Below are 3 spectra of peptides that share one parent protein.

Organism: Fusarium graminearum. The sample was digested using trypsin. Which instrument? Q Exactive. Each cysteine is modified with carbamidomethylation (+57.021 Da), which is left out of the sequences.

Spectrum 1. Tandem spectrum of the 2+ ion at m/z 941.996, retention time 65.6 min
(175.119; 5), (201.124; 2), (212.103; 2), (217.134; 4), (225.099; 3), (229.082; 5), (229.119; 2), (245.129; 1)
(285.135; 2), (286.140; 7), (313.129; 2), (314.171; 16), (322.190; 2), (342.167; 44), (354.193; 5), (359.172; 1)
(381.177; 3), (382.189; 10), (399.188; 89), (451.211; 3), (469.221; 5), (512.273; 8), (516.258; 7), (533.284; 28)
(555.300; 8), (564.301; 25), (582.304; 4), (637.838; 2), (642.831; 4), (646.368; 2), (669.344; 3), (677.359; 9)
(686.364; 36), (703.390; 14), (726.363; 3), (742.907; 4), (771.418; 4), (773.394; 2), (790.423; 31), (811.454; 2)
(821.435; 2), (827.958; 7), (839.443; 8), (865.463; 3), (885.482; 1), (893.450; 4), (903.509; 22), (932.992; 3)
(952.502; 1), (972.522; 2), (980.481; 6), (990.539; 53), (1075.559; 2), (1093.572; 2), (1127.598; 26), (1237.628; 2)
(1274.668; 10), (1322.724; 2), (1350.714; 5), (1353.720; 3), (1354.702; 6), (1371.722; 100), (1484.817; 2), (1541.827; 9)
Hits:
- [Acetyl]-ADLGLPFHSISGLPNFR (99%)
What each peak is: 175.12 -> y1 | 322.19 -> y2 | 533.28 -> y4 | 646.37 -> y5 | 703.39 -> y6 | 790.42 -> y7 | 903.51 -> y8 | 990.54 -> y9 | 1127.60 -> y10 | 564.30 -> y10²⁺ | 1274.67 -> y11 | 637.84 -> y11²⁺ | 1371.72 -> y12 | 686.36 -> y12²⁺ | 1484.82 -> y13 | 742.91 -> y13²⁺ | 1541.83 -> y14 | 771.42 -> y14²⁺ | 827.96 -> y15²⁺ | 229.08 -> b2 | 342.17 -> b3 | 399.19 -> b4 | 512.27 -> b5 | 893.45 -> b8 | 980.48 -> b9 | 1093.57 -> b10 | 1237.63 -> b12 | 1350.71 -> b13 | 516.26 -> y4-NH3 | 773.39 -> y7-NH3 | 972.52 -> y9-H2O | 555.30 -> y10-H2O²⁺ | 1353.72 -> y12-H2O | 1354.70 -> y12-NH3 | 677.36 -> y12-H2O²⁺ | 381.18 -> b4-H2O | 1075.56 -> b10-H2O | 314.17 -> a3 | 865.46 -> a8 | 932.99 -> precursor-H2O²⁺ | 201.12 -> int SI | 212.10 -> int PN | 217.13 -> int PF-CO | 225.10 -> int HS | 229.12 -> int DL | 245.13 -> int PF | 285.14 -> int FH | 286.14 -> int DLG | 359.17 -> int PNF | 382.19 -> int PFH | 469.22 -> int PFHS | 582.30 -> int PFHSI

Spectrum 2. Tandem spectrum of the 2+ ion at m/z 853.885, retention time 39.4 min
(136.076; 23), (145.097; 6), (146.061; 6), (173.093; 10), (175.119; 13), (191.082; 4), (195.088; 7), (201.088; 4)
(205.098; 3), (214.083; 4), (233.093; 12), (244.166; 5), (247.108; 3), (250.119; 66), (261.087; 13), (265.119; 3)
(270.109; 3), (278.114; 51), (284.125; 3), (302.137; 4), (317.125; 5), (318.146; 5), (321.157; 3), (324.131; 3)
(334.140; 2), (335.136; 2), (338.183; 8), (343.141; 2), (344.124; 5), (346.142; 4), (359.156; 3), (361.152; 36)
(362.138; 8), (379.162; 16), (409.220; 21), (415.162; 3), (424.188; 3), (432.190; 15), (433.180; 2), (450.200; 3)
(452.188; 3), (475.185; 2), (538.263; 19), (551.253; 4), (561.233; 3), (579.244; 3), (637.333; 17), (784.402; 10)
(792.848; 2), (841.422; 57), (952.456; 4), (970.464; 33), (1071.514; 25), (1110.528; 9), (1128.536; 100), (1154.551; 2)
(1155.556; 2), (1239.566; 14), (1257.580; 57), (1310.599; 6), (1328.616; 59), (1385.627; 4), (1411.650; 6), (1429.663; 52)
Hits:
- NYTAEGTEGFVEAYR (99%)
What each peak is: 175.12 -> y1 | 338.18 -> y2 | 409.22 -> y3 | 538.26 -> y4 | 637.33 -> y5 | 784.40 -> y6 | 841.42 -> y7 | 970.46 -> y8 | 1071.51 -> y9 | 1128.54 -> y10 | 1257.58 -> y11 | 1328.62 -> y12 | 1429.66 -> y13 | 278.11 -> b2 | 379.16 -> b3 | 450.20 -> b4 | 579.24 -> b5 | 321.16 -> y2-NH3 | 952.46 -> y8-H2O | 1110.53 -> y10-H2O | 1239.57 -> y11-H2O | 1310.60 -> y12-H2O | 1411.65 -> y13-H2O | 261.09 -> b2-NH3 | 361.15 -> b3-H2O | 362.14 -> b3-NH3 | 432.19 -> b4-H2O | 561.23 -> b5-H2O | 250.12 -> a2 | 145.10 -> int TA-CO | 173.09 -> int TA | 201.09 -> int AE | 205.10 -> int GF | 247.11 -> int YT-H2O | 265.12 -> int YT | 284.13 -> int TAE-H2O | 302.14 -> int TAE | 334.14 -> int EGF | 359.16 -> int TAEG | 136.08 -> imm. Y

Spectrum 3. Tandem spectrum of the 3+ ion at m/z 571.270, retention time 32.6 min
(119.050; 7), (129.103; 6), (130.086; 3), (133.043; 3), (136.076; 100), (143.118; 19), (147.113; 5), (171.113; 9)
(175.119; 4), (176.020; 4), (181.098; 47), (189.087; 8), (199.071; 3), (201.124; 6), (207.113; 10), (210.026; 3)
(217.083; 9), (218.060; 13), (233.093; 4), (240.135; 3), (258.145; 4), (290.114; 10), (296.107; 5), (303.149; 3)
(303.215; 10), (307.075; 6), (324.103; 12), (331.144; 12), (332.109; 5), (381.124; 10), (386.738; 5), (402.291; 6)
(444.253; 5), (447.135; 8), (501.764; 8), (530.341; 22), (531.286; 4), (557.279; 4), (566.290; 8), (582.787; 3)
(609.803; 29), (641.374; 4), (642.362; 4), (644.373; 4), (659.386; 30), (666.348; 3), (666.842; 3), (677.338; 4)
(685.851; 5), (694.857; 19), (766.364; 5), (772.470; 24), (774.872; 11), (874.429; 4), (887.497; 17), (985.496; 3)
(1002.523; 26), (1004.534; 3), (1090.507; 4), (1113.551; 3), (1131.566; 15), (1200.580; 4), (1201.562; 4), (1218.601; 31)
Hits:
- YCGLSEDDLEQVRK (99%)
What each peak is: 147.11 -> y1 | 303.22 -> y2 | 530.34 -> y4 | 659.39 -> y5 | 772.47 -> y6 | 386.74 -> y6²⁺ | 887.50 -> y7 | 444.25 -> y7²⁺ | 1002.52 -> y8 | 501.76 -> y8²⁺ | 1131.57 -> y9 | 566.29 -> y9²⁺ | 1218.60 -> y10 | 609.80 -> y10²⁺ | 666.35 -> y11²⁺ | 694.86 -> y12²⁺ | 774.87 -> y13²⁺ | 324.10 -> b2 | 381.12 -> b3 | 129.10 -> y1-H2O | 130.09 -> y1-NH3 | 641.37 -> y5-H2O | 642.36 -> y5-NH3 | 985.50 -> y8-NH3 | 1113.55 -> y9-H2O | 557.28 -> y9-H2O²⁺ | 1200.58 -> y10-H2O | 1201.56 -> y10-NH3 | 685.85 -> y12-H2O²⁺ | 766.36 -> y13-NH3²⁺ | 296.11 -> a2 | 143.12 -> int GL-CO | 171.11 -> int GL | 189.09 -> int SE-CO | 199.07 -> int SE-H2O | 201.12 -> int LS | 217.08 -> int SE | 218.06 -> int CG | 240.14 -> int GLS-H2O | 258.15 -> int GLS | 331.14 -> int CGL | 332.11 -> int SED | 447.14 -> int SEDD | 133.04 -> imm. C(cam) | 136.08 -> imm. Y

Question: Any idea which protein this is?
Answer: Tyrosine specific protein phosphatases domain-containing protein (FUG_LOCUS251629, A0A2H3GW77, Gibberella zeae).

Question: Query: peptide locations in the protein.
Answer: ADLGLPFHSISGLPNFR (2-18), NYTAEGTEGFVEAYR (111-125), YCGLSEDDLEQVRK (246-259).

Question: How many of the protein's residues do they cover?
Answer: They cover 46 of 266 residues (17%).